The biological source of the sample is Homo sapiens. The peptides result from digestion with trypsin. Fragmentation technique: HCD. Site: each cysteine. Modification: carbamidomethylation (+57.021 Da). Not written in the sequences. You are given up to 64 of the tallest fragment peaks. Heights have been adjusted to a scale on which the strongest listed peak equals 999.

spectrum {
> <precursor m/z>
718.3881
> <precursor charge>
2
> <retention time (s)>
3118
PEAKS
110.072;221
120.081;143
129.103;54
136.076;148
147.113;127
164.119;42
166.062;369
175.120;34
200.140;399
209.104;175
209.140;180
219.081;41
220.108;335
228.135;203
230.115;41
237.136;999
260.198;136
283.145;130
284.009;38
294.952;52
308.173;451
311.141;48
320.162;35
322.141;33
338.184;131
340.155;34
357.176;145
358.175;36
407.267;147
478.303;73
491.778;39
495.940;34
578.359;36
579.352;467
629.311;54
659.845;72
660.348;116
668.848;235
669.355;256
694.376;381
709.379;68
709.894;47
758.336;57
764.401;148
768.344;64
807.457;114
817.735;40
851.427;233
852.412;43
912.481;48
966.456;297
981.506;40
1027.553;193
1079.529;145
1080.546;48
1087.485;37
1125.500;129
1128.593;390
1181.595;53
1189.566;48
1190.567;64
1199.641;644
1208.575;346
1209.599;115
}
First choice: VHATGYIN[+0.9840]TAFLK
Estimated probability: 0.99
Lower-ranked matches: nothing close
Elemental formula: C67H102N16O19
Theoretical neutral mass: 1434.7507 Da
Error: +7.6 ppm
Explained intensity: 59%
Species: Homo sapiens
Precursor neutral mass: 1434.762 Da
Fragment matches: 237.136 = b2 | 1199.641 = y11 | 579.352 = y5 | 308.173 = b3 | 1128.593 = y10 | 694.376 = y6 | 669.355 = y12++ iso1 | 668.848 = y12++ | 110.072 = imm(H) | 1027.553 = y9 | 209.140 = a2 | 209.104 = int(HA) | 136.076 = imm(Y) | 407.267 = y3 | 120.081 = imm(F) | 260.198 = y2 | 147.113 = y1 | 660.348 = y12-NH3++ | 807.457 = y7 | 478.303 = y4 | 659.845 = y12-H2O++ | 709.379 = precursor-H2O++ | 129.103 = y1-H2O | 629.311 = b6 | 230.115 = int(ATG) | 320.162 = int(TAF) | 322.141 = int(TGY)